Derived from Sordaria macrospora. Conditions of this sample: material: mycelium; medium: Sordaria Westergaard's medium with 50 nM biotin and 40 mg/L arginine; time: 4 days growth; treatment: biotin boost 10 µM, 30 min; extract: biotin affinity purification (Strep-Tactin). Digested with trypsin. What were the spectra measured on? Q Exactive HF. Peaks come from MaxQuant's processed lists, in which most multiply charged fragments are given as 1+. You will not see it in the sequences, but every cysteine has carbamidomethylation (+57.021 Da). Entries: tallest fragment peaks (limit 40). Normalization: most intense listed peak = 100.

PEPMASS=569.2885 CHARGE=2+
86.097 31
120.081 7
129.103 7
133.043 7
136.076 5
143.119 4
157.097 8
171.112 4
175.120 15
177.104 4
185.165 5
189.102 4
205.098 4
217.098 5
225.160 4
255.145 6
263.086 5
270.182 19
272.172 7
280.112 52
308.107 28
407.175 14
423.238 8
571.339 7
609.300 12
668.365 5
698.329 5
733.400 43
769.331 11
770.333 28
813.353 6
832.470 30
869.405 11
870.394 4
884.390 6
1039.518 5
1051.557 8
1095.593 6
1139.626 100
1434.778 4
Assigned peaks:
175.120	y1
423.238	y3
609.300	y5
769.331	y6
157.097	b2
270.182	b3
129.103	a2
86.097	immonium L/I
120.081	immonium F
133.043	immonium C(cam)
Interpretation: VGLVCADTFR
Probability correct: 99%
Mods: only the fixed ones; Chemical formula: C49H80N14O15S; Precursor mass error: -2.1 ppm; Protein's organism: Sordaria macrospora